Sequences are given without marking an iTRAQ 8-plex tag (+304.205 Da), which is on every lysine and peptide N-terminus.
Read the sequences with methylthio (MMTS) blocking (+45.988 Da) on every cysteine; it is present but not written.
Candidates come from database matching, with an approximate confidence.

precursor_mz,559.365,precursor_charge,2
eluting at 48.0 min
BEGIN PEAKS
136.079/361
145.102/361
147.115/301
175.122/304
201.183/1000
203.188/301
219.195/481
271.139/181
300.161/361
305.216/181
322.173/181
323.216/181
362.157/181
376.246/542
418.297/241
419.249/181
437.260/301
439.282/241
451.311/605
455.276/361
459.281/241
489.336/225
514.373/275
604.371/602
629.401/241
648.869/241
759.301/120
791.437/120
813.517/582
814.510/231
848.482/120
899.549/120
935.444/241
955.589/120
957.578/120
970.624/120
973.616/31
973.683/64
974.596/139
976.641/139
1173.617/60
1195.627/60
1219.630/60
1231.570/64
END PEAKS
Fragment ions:
604.371: b3
376.246: b1
175.122: y1
514.373: y4
629.401: y5
489.336: b2
305.216: whole tag
Candidate sequences:
1. ALDILIR | favoured
2. AIDIILR | outside chance
The I/L forms fit the peaks equally well.

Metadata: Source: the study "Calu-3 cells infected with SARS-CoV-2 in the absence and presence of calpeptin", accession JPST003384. Sample from Homo sapiens. Experimental condition: strain: Calu-3; material: cells. The proteins were cleaved with trypsin. The measurements were made on TripleTOF 5600.